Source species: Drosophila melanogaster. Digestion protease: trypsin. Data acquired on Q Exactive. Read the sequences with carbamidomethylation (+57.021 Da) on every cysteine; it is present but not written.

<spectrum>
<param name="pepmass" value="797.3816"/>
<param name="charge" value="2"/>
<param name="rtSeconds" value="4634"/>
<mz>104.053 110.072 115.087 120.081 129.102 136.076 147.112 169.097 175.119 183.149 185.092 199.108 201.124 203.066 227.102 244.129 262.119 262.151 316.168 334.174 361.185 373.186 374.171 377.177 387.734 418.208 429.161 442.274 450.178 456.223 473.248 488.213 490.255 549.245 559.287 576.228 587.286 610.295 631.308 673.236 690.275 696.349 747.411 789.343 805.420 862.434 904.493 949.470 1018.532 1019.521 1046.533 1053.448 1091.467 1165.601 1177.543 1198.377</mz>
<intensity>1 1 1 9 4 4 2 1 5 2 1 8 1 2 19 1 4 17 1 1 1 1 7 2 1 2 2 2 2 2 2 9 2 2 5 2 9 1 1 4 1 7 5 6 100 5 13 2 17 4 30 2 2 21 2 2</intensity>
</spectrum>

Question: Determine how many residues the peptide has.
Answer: 14 residues.

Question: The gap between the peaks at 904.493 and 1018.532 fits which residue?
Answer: A gap of 114.039 fits asparagine (N), residue mass 114.043.

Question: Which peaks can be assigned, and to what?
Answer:
| m/z | ion |
|---|---|
| 175.12 | y1 |
| 262.15 | y2 |
| 377.18 | y3 |
| 490.26 | y4 |
| 805.42 | y7 |
| 904.49 | y8 |
| 1018.53 | y9 |
| 1165.60 | y10 |
| 696.35 | y12++ |
| 203.07 | b2 |
| 429.16 | b4 |
| 576.23 | b5 |
| 690.28 | b6 |
| 789.34 | b7 |
| 169.10 | PA internal |
| 199.11 | PE-CO internal |
| 227.10 | PE internal |
| 262.12 | FN internal |
| 316.17 | PAF internal |
| 361.19 | FNV internal |
| 374.17 | PEF internal |
| 488.21 | PEFN internal |
| 587.29 | PEFNV internal |
| 631.31 | PAFIDS internal |
| 120.08 | F immonium |

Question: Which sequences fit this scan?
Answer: SDPEFNVPAFIDSR (0.99)

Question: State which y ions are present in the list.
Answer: y1, y2, y3, y4, y7, y8, y9, y10 and y12.